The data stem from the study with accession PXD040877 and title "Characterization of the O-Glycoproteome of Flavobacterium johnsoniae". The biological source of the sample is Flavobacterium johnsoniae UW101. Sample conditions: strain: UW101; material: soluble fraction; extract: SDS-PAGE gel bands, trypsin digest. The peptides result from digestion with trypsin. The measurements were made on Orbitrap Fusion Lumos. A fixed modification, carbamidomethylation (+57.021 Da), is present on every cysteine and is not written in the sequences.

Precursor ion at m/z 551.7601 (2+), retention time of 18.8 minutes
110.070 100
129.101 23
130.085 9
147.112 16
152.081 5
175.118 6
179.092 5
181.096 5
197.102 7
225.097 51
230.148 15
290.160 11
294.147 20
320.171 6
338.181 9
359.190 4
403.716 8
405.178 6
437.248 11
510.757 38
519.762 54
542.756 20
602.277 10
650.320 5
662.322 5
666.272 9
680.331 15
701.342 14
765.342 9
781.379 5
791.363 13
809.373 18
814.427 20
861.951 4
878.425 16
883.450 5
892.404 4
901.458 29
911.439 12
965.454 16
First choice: HSLVNEEM[+15.9949]K
Probability: 0.99
Other candidates: nothing close
Mods: oxidation on M8; Calculated mass: 1101.5125 Da; Precursor mass error: -6.2 ppm; Order not fixed by the main ion series: N5-E6
Ion assignments: [(110.070, "Imm-H"), (519.762, "p-CH4SO²⁺"), (225.097, "b2"), (901.458, "y8-CH4SO"), (129.101, "y1-H2O"), (814.427, "y7-CH4SO"), (294.147, "y2"), (542.756, "p-H2O²⁺"), (809.373, "b7"), (878.425, "y7"), (147.112, "y1"), (965.454, "y8"), (680.331, "b6"), (230.148, "y2-CH4SO"), (701.342, "y6-CH4SO"), (791.363, "b7-H2O"), (437.248, "b4"), (602.277, "y5-CH4SO"), (338.181, "b3"), (130.085, "y1-NH3"), (765.342, "y6"), (666.272, "y5"), (197.102, "a2"), (405.178, "y3-H2O"), (320.171, "b3-H2O"), (662.322, "b6-H2O"), (781.379, "a7"), (359.190, "y3-CH4SO")]